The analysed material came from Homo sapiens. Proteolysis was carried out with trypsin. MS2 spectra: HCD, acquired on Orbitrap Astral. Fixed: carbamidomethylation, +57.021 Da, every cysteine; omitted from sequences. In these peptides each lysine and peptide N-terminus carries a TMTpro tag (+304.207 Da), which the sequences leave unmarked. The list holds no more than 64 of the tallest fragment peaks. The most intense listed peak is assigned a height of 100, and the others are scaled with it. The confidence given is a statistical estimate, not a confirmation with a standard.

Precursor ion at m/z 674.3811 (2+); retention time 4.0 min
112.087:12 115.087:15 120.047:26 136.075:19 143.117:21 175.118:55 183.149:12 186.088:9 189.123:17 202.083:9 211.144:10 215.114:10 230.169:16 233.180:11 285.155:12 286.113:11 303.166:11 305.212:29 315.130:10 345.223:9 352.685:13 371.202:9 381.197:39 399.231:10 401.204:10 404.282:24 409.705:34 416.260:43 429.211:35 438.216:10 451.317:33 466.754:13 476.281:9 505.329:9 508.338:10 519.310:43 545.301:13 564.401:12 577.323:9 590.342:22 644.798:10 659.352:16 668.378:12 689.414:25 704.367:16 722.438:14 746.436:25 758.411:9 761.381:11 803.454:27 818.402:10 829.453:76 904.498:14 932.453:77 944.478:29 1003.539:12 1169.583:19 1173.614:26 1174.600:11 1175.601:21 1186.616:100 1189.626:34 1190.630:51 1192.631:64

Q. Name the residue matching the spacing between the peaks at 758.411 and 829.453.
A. For a gap of 71.042, the match is alanine (A), with residue mass 71.037.

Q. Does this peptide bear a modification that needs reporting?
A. Nope.

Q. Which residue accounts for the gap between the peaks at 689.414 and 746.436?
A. The spacing of 57.022 matches glycine (G), whose residue mass is 57.021.

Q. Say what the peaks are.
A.
y1	175.118
y3	345.223
y4	416.260
y5	545.301
y7	659.352
y8	758.411
y9	829.453
y10	944.478
b1	404.282
b2	519.310
b3	590.342
b4	689.414
b5	746.436
b6	803.454
b8	1003.539
y2-NH3	215.114
y4-NH3	399.231
y8-NH3^2	371.202
int. AVGG	285.155
int. GGEA	315.130
immonium R-NH3	112.087
cleaved tag	305.212

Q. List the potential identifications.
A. VDAVGGEALGR - 99%

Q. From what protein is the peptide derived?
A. Hemoglobin subunit delta (HBD, P02042), residues 21 to 31.

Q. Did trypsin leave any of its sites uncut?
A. No.

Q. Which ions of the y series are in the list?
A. y1, y3, y4, y5, y7, y8, y9 and y10.

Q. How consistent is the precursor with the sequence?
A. Using the theoretical m/z of 674.3812, one obtains an error of -0.2 ppm.